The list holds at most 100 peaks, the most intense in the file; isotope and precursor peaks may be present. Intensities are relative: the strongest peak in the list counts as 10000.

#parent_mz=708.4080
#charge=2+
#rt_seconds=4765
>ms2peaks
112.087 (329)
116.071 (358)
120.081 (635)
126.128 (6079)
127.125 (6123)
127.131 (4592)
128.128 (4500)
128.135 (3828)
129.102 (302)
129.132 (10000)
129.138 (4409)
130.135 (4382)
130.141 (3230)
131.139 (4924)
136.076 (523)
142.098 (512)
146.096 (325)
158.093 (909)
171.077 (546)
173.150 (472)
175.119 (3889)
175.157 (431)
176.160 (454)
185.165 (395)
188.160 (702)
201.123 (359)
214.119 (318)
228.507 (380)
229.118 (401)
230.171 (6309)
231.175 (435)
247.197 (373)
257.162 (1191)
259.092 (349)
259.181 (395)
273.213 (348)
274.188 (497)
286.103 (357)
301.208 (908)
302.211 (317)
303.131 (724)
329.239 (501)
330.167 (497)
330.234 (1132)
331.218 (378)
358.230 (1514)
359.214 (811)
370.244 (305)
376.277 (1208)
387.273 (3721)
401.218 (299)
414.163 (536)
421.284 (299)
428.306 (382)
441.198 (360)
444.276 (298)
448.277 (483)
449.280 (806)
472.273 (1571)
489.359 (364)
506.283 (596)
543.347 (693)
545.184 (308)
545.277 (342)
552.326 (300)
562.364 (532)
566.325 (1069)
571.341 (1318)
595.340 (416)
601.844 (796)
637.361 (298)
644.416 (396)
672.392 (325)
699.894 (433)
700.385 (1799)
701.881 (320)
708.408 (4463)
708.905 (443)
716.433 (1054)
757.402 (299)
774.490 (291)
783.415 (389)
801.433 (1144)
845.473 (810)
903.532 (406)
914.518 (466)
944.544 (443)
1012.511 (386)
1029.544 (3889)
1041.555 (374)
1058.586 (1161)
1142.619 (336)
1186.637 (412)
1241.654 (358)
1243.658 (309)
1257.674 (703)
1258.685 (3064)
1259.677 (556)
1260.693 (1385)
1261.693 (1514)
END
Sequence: [+229.1629]-QNVETLDIVR
Chance of being right: 0.99
PTMs: a TMT 6/10/11-plex tag on the N-terminus
Formula: C58[13C]4H107N16[15N]O20
Share of listed intensity explained: 76%
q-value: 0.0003
Order not fixed by the main ion series: none
Fragment assignments:
112.09	R-NH3 immonium
126.13	reporter ion
127.13	reporter ion
127.13	reporter ion
128.13	reporter ion
128.14	reporter ion
129.13	reporter ion
129.14	reporter ion
130.14	reporter ion
130.14	reporter ion
131.14	reporter ion
158.09	y1-NH3
175.12	y1
201.12	VE-CO internal
214.12	NV internal
229.12	VE internal
230.17	cleaved tag
231.18	cleaved tag isotope
257.16	y2-NH3
274.19	y2
330.17	VET internal
330.23	a1
358.23	b1
370.24	y3-NH3
387.27	y3
444.28	a2
472.27	b2
543.35	a3
571.34	b3
672.39	a4
699.89	prec-NH3^2
700.39	b4
708.41	prec^2
708.91	prec^2 isotope
716.43	y6
783.42	b5-H2O
801.43	b5
845.47	y7
914.52	b6
944.54	y8
1012.51	b7-NH3
1029.54	b7
1041.56	y9-NH3
1058.59	y9
1142.62	b8

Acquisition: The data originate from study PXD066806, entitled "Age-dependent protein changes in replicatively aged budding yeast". This sample is of Saccharomyces cerevisiae origin. Experimental condition: strain: BY4743 (diploid); material: isolated nuclei. Cleavage enzyme: trypsin. Instrument used: Q Exactive.